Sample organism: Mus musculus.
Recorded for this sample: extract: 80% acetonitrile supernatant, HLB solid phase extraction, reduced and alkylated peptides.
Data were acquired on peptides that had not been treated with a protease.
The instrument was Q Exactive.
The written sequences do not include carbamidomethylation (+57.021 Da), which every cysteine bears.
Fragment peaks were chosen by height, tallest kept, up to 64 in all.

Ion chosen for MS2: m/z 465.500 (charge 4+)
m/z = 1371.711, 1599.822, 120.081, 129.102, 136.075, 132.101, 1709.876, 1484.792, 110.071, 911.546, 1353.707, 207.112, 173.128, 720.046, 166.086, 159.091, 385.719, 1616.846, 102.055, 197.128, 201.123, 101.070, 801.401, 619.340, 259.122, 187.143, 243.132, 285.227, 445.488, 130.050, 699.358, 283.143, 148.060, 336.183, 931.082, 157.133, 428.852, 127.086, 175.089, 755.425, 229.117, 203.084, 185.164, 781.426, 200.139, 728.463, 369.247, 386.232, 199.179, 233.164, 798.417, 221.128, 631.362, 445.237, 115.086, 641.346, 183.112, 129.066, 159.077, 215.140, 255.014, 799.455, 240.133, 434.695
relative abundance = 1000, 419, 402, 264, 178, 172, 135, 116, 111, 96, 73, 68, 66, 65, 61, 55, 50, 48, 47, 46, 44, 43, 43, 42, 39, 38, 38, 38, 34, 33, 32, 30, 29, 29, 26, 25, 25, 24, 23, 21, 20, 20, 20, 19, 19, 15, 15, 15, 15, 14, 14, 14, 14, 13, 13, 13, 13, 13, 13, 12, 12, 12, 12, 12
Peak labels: 132.101: y1 | 781.426: b6 | 1371.711: b11 | 1484.792: b12 | 1599.822: b13 | 243.132: y2-NH3 | 1353.707: b11-H2O | 1709.876: b14-H2O | 221.128: a2 | 201.123: DL-CO internal | 229.117: DL internal | 101.070: imm(Q) | 120.081: imm(F) | 136.075: imm(Y)
Proposed sequence: TFRKFTYRGVDLDQL
Confidence: 0.90
Other possibilities: none
Calculated monoisotopic mass: 1857.9737 Da | Matched intensity: 60% | Source protein: Small ribosomal subunit protein uS19 (Rps15, P62843) | Position in protein: 11-25 | Stretches of unproven order: T1-T6, Y7-D11